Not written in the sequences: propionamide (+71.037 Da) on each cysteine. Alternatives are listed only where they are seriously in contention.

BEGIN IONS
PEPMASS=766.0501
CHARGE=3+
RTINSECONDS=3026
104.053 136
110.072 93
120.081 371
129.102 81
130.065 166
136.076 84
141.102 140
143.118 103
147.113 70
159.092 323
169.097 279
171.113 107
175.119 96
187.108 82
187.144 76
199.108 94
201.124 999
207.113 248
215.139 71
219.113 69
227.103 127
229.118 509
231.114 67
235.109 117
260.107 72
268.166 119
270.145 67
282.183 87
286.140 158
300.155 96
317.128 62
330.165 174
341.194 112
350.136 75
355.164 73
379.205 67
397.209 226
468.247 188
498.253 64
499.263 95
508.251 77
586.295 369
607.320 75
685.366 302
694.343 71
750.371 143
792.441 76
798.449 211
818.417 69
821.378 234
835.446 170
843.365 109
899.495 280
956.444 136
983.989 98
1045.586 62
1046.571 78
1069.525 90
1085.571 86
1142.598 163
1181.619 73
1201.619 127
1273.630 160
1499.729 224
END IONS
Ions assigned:
  147.113 y1 +K
  341.194 y3 +HG
  499.263 y5 +SA
  586.295 y6 +S
  685.366 y7 +V
  798.449 y8 +L
  899.495 y9 +T
  1085.571 y10 +W
  1142.598 y11 +G
  1273.630 y12 +M
  1499.729 y14 +PE
  750.371 y14^2
  983.989 y19^2
  229.118 b2 +DI
  330.165 b3 +T
  498.253 b5 +PA
  129.102 y1-18
  187.108 y2-17
  201.124 a2
  141.102 internal-PA-28
  169.097 internal-PA
  171.113 internal-TP-28
  187.144 internal-IT-28
  199.108 internal-TP
  215.139 internal-IT
  227.103 internal-PE
  270.145 internal-TPA
  282.183 internal-PAL
  300.155 internal-ALD
  397.209 internal-PALD
  468.247 internal-PALDA
  104.053 Imm-M
  110.072 Imm-H
  159.092 Imm-W
Candidates: {"DITPALDAPEMGWTLVSSAHGK": "99%"}
Modifications: none; Explained intensity: 65%; Observed mass: 2295.128 Da

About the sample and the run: Protein digestion was performed with trypsin. Acquisition was done on Q Exactive.